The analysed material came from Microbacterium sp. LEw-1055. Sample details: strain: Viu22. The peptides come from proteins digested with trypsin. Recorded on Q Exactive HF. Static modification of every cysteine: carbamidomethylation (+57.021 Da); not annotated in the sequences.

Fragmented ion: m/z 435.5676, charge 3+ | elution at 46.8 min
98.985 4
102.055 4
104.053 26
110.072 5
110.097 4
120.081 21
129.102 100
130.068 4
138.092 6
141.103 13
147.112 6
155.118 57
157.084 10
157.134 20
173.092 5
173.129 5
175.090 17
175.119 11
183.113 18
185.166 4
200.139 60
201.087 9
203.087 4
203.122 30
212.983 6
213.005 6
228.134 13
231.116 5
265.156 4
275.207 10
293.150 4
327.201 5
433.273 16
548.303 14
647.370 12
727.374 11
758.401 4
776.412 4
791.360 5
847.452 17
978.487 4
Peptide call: NLVMAEVDSAKK
Reliability: very high
Chemical formula: C55H97N15O19S | Error: +0.3 ppm | Backbone bonds with an ion: 9 of 11 | Measured neutral mass: 1303.681 Da | Stretches of unproven order: N1-L2, S9-A10
Fragment assignments: 102.055 imm E; 104.053 imm M; 129.102 y_1-H2O; 147.112 y_1; 200.139 a_2; 228.134 b_2; 275.207 y_2; 327.201 b_3; 433.273 y_4; 548.303 y_5; 647.370 y_6; 758.401 y_7-H2O; 776.412 y_7; 847.452 y_8; 978.487 y_9